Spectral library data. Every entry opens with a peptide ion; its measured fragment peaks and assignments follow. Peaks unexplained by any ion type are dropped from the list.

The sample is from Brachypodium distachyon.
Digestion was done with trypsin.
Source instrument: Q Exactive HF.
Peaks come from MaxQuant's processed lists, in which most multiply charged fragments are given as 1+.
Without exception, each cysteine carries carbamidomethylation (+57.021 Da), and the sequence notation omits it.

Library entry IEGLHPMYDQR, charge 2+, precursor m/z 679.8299
110.072,41 (imm(H))
136.076,6 (imm(Y))
175.119,10 (y_1)
215.139,7 (a_2)
243.134,9 (b_2)
286.149,4 (y_2-NH3)
300.155,22 (b_3)
303.177,85 (y_2)
308.171,6 (int(GLH))
437.213,7 (int(EGLH))
507.190,4 (int(PMYD))
522.305,26 (a_5)
550.299,22 (b_5)
712.306,3 (y_5)
809.361,100 (y_6)
928.410,4 (y_7-H2O)
946.420,25 (y_7)
1056.476,7 (b_9)
1116.525,4 (y_9)
1358.651,20 (parent)
Reliability: 99%